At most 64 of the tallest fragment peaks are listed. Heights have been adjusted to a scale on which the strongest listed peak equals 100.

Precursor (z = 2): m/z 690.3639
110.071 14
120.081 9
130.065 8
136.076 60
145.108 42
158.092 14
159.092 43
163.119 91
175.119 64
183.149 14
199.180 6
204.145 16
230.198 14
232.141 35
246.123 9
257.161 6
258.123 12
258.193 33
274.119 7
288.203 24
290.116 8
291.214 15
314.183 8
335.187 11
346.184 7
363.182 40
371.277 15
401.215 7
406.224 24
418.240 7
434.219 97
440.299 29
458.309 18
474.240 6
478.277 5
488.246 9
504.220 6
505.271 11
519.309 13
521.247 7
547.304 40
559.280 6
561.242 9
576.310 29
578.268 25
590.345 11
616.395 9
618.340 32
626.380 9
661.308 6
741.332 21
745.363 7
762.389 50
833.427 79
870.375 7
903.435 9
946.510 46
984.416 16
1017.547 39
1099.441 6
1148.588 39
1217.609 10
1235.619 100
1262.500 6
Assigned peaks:
| m/z | ion |
|---|---|
| 145.108 | tag ion |
| 158.092 | y1-NH3 |
| 159.092 | imm(W) |
| 175.119 | y1 |
| 204.145 | a1 |
| 232.141 | b1 |
| 257.161 | y2-NH3 |
| 258.123 | int. AW |
| 314.183 | y3-NH3 |
| 335.187 | a2 |
| 363.182 | b2 |
| 401.215 | y4-NH3 |
| 406.224 | a3 |
| 418.240 | y4 |
| 434.219 | b3 |
| 488.246 | y5-NH3 |
| 505.271 | y5 |
| 519.309 | a4 |
| 547.304 | b4 |
| 559.280 | y6-NH3 |
| 576.310 | y6 |
| 590.345 | a5 |
| 618.340 | b5 |
| 745.363 | y7-NH3 |
| 762.389 | y7 |
| 833.427 | y8 |
| 946.510 | y9 |
| 1017.547 | y10 |
| 1148.588 | y11 |
Rank 1: [+144.1021]-SMALAWASSGVR, firm
Modifications: an iTRAQ 4-plex tag on the N-terminus
Monoisotopic mass: 1378.7149 Da
Mass error: -1.2 ppm
Bond coverage: 9 of 11
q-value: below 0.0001
Organism: Mus musculus
Stretches of unproven order: S9-V11

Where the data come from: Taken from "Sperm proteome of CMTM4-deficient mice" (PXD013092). The sample analysed here came from Mus musculus. Sample conditions: material: sperm; itraq mix: Cmtm4 knockout and wild type. Proteolysis: trypsin. The instrument used was Q Exactive.